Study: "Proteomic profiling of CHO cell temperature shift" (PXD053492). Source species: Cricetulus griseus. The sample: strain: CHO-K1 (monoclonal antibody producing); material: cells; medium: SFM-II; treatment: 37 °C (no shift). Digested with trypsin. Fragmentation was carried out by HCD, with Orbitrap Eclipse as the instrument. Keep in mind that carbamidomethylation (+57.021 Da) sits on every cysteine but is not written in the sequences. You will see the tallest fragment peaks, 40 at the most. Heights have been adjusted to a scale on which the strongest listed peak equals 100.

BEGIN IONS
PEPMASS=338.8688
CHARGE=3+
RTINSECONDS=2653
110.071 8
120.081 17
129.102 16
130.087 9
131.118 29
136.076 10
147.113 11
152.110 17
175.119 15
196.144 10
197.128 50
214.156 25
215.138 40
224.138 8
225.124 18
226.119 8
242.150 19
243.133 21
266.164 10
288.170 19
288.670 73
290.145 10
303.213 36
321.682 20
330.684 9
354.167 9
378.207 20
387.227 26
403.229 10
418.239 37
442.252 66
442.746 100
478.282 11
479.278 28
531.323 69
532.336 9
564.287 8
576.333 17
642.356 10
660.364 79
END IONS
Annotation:
129.102: y1-H2O+
130.087: y1-NH3+
147.113: y1+
152.110: y2++
214.156: a2+
215.138: int(LE-CO)
224.138: b2-H2O+
225.124: b2-NH3+
242.150: b2+
243.133: int(LE)
266.164: y4++
303.213: y2+
321.682: y5-H2O++
330.684: y5++
387.227: y6++
418.239: y3+
442.252: y7-H2O++
442.746: y7-NH3++
531.323: y4+
642.356: y5-H2O+
660.364: y5+
Best candidate: LQLEIDRK
P(correct): 0.99
Molecular formula: C44H79N13O14; Bonds covered: 6 of 7; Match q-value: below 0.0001